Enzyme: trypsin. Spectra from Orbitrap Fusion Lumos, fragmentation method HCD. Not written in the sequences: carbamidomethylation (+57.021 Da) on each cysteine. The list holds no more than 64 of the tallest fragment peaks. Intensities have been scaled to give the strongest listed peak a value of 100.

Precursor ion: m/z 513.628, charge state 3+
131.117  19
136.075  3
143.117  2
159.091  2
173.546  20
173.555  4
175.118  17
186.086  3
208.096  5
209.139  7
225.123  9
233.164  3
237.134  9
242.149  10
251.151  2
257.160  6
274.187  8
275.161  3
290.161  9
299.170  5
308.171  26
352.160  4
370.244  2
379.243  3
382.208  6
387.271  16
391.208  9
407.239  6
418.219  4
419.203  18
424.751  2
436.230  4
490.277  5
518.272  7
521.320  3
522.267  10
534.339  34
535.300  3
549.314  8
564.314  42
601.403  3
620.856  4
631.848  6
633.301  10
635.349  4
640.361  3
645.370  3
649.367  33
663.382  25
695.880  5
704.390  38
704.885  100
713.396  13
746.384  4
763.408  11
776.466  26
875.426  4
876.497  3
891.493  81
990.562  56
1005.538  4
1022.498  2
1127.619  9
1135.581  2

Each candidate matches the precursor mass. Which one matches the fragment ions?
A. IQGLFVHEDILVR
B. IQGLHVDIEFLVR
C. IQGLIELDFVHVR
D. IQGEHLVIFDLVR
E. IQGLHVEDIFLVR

Answer: B (IQGLHVDIEFLVR). Matched fragment ions of the b and y series: 10 for A, 21 for B, 9 for C, 8 for D and 16 for E.

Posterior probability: 0.99
Interpreted peaks:
- y1, 175.118
- int QG, 186.086
- int HV-CO, 209.139
- b2-NH3, 225.123
- int HV, 237.134
- b2, 242.149
- int LH, 251.151
- y2-NH3, 257.160
- y2, 274.187
- b5 2+, 275.161
- b3, 299.170
- int GLH, 308.171
- int HVD, 352.160
- y3-NH3, 370.244
- b7 2+, 382.208
- y3, 387.271
- int GLHV, 407.239
- int QGLH, 436.230
- a5, 521.320
- y4, 534.339
- b5, 549.314
- y9 2+, 564.314
- y10 2+, 620.856
- y11-H2O 2+, 640.361
- y5-H2O, 645.370
- y11 2+, 649.367
- y5, 663.382
- y12-H2O 2+, 704.390
- y12-NH3 2+, 704.885
- y12 2+, 713.396
- b7-NH3, 746.384
- b7, 763.408
- y6, 776.466
- b8, 876.497
- y7, 891.493
- y8, 990.562
- b9, 1005.538
- y9, 1127.619
- b10-NH3, 1135.581